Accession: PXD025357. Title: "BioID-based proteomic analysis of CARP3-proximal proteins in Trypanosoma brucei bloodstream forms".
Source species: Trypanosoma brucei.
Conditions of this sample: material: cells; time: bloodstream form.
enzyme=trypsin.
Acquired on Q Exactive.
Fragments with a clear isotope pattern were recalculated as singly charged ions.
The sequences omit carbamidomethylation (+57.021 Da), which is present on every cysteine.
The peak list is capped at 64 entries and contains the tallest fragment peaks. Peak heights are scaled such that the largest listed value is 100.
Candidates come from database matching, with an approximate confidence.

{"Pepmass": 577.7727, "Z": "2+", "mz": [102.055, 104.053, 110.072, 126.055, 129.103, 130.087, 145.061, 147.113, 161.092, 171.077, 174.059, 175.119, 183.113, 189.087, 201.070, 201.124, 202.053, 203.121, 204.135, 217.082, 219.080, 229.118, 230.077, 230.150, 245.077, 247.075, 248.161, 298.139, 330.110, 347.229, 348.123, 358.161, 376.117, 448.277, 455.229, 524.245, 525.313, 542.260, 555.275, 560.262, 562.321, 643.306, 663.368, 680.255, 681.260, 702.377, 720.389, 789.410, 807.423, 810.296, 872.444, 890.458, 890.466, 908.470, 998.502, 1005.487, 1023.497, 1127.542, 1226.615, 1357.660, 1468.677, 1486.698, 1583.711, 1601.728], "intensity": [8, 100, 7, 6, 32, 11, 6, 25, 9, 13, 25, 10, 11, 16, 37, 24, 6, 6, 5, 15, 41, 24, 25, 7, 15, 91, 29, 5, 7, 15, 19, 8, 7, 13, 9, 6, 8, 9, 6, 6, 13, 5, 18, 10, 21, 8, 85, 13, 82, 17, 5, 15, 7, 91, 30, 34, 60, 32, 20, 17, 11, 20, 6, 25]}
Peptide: MDTSGTNTVTK
Reliability: 0.99
PTMs: none; Formula: C45H79N13O20S; Mass error: +2.0 ppm; Bond coverage: 10 of 10; Protein: Variant surface glycoprotein MITAT 1.2 (P26332); Residues: 151-161; Residues whose order the peaks leave open: none
Peak annotations: 104.053 (imm. M), 129.103 (y1-H2O), 130.087 (y1-NH3), 145.061 (int. SG), 147.113 (y1), 161.092 (int. TS-CO), 171.077 (int. TS-H2O), 183.113 (int. TV-H2O), 189.087 (int. TS), 201.124 (int. TV), 217.082 (int. DT), 219.080 (a2), 230.150 (y2-H2O), 247.075 (b2), 248.161 (y2), 330.110 (b3-H2O), 347.229 (y3), 348.123 (b3), 448.277 (y4), 562.321 (y5), 663.368 (y6), 702.377 (y7-H2O), 720.389 (y7), 789.410 (y8-H2O), 807.423 (y8), 890.458 (y9-H2O), 908.470 (y9), 1005.487 (y10-H2O), 1023.497 (y10)